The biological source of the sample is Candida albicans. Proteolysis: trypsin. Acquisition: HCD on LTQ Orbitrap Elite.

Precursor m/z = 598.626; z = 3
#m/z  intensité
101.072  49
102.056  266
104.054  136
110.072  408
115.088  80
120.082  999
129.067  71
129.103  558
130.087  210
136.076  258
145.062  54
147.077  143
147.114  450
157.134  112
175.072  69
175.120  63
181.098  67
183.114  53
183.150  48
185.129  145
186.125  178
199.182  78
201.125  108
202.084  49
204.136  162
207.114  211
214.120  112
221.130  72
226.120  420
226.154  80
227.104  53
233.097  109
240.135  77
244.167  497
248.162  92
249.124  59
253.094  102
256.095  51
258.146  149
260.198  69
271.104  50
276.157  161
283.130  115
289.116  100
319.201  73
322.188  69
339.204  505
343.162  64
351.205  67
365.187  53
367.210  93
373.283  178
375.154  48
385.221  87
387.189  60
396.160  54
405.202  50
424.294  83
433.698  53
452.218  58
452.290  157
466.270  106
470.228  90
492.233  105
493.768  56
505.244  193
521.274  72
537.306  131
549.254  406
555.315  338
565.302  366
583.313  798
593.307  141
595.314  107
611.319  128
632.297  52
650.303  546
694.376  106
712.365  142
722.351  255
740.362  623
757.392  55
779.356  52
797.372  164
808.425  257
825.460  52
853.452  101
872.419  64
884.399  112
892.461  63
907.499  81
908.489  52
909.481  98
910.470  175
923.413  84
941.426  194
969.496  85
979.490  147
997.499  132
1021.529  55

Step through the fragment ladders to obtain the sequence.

Neutral mass 1792.856 Da (precursor m/z 598.626, 3+).

y series, C-terminal end first, starting from the mass of water plus a proton (19.018):
y1 147.114: +128.096 = K
y2 276.157: +129.043 = E
y3 405.202: +129.045 = E
y4 492.233: +87.031 = S
y5 549.254: +57.021 = G
y6 650.303: +101.049 = T
y7 797.372: +147.069 = F
y8 884.399: +87.027 = S
y9 941.426: +57.027 = G
The whole peptide (MH+) lies 852.44 above the last y ion, matching a gap that this step does not resolve

Take a proton (1.007) as the start and read the b series from the N-terminus:
b ion 385.221: +384.214 = a gap that this step does not resolve
b ion 611.319: +226.098 = maybe E + P; order not shown
b ion 740.362: +129.043 = E
b ion 853.452: +113.090 = L/I
b ion 910.470: +57.018 = G
b ion 997.499: +87.029 = S

The steps fix <384.214><226.098>ELGSFTGSEEK, where a mass stands for residues that they leave open. I and L are not distinguished.

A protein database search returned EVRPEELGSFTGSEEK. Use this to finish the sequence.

384.214 = EVR (calculated 384.212)
226.098 = PE (calculated 226.095)
Calculated mass 1792.848 Da; observed 1792.856 Da.

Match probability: 0.99
Peak identities: 147.114 [y1]; 276.157 [y2]; 405.202 [y3]; 492.233 [y4]; 549.254 [y5]; 650.303 [y6]; 797.372 [y7]; 884.399 [y8]; 941.426 [y9]; 385.221 [b3]; 611.319 [b5]; 740.362 [b6]; 853.452 [b7]; 910.470 [b8]; 997.499 [b9]; 129.103 [y1-H2O]; 130.087 [y1-NH3]; 258.146 [y2-H2O]; 387.189 [y3-H2O]; 632.297 [y6-H2O]; 779.356 [y7-H2O]; 433.698 [y8-H2O++]; 923.413 [y9-H2O]; 367.210 [b3-H2O]; 593.307 [b5-H2O]; 722.351 [b6-H2O]; 892.461 [b8-H2O]; 979.490 [b9-H2O]; 102.056 [a1]; 201.125 [a2]; 712.365 [a6]; 375.154 [int(TGSE)]; 120.082 [imm F]
Apparently also in the isolation window: SSNVNVEFATK (2+, m/z 598.30): 175.072 [b2]; 248.162 [y2]; 289.116 [b3]; 319.201 [y3]; 466.270 [y4]; 595.314 [y5]; 808.425 [y7]; 907.499 [y8]